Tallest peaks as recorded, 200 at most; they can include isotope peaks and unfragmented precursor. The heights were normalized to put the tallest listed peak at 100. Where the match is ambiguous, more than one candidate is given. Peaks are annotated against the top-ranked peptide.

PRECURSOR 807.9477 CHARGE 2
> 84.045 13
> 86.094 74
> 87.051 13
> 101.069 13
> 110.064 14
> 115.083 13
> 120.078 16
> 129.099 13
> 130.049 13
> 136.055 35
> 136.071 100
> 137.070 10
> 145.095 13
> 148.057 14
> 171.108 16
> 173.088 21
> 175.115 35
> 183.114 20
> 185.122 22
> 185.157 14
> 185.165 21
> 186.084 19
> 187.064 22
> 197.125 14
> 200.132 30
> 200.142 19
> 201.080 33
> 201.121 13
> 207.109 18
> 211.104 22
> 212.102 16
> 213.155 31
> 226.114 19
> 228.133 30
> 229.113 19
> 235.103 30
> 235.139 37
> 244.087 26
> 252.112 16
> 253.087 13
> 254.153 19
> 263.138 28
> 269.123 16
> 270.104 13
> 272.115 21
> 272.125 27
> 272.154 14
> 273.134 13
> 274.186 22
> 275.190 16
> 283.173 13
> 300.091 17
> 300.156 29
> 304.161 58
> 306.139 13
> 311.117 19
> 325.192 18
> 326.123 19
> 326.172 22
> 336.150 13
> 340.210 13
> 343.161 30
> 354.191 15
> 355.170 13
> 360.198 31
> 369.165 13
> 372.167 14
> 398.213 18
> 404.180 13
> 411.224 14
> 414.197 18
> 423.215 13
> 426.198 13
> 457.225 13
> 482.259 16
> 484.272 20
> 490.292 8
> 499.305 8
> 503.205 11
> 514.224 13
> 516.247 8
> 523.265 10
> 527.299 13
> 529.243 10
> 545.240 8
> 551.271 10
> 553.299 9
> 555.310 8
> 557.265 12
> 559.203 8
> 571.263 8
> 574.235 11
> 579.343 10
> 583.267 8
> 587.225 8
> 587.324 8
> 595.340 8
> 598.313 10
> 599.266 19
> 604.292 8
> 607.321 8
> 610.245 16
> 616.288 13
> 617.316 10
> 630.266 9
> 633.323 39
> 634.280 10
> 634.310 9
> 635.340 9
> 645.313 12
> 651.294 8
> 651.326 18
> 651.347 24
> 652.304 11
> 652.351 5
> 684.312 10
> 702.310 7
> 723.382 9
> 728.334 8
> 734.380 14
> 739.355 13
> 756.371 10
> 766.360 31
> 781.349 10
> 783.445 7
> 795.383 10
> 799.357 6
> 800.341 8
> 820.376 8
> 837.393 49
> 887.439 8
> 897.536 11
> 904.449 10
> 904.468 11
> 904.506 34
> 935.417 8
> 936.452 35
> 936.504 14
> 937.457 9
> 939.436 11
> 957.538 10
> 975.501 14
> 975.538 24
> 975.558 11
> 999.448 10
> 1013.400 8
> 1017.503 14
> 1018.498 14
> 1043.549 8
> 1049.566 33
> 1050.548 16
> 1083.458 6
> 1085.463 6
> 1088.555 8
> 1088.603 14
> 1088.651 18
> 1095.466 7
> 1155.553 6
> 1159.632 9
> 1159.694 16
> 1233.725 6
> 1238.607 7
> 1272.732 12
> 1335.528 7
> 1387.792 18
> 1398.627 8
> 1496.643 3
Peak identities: y2 at 304.16, y5 at 633.32, y6 at 734.38, y8 at 904.47, y9 at 975.50, y10 at 1088.60, y11 at 1159.63, y12 at 1272.73, b2 at 228.13, b3 at 343.16, y4-NH3 at 503.21, y5-NH3 at 616.29, y8-NH3 at 887.44, b2-NH3 at 211.10, a2 at 200.14, imm. E-H2O at 84.05, imm. L/I at 86.09
Possible identities:
* NIDLALAGITITDER, probability 0.98
Elemental formula: C69H119N19O25 | Explained intensity: 14% | Backbone bonds with an ion: 9 of 14 | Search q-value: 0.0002

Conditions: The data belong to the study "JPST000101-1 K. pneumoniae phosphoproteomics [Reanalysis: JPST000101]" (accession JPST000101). Sample origin: Klebsiella pneumoniae. Sample details: extract: phosphopeptide enrichment. The peptides come from proteins digested with trypsin. Spectra from TripleTOF 5600.